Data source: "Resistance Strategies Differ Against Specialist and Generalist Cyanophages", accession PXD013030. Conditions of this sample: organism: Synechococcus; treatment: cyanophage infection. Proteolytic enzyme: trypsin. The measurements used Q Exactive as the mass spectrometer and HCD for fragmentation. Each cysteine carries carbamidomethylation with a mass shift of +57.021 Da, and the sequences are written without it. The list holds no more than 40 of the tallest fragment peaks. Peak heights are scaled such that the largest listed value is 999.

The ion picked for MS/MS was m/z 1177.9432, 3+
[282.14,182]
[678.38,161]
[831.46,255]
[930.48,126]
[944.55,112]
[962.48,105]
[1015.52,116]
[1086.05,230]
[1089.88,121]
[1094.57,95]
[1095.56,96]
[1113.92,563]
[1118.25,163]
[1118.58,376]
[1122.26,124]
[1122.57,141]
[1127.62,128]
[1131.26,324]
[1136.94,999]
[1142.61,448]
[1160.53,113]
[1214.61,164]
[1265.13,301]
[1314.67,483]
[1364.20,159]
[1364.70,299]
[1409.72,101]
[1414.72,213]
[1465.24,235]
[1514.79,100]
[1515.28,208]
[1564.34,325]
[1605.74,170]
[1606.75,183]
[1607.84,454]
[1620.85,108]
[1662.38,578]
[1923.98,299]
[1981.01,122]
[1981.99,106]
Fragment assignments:
* 1127.62 = y10
* 1086.05 = y20^2
* 1214.61 = y23^2 +AAD
* 1265.13 = y24^2 +T
* 1314.67 = y25^2 +V
* 1364.20 = y26^2 +V
* 1414.72 = y27^2 +T
* 1465.24 = y28^2 +T
* 1514.79 = y29^2 +V
* 1564.34 = y30^2 +V
* 1607.84 = y31^2 +S
* 1015.52 = b20-H2O^2
* 1364.70 = y26^2 13C
* 1515.28 = y29^2 13C
Top candidate: [Acetyl]-M[Oxidation]KSVVTTVVTAADAAGRFPSQNDLEAVQGNIQR
Probability correct: 85%
Modified residues: acetylation on the N-terminus and oxidation on M1
Calculated monoisotopic mass: 3530.7787 Da
Error: +8.2 ppm
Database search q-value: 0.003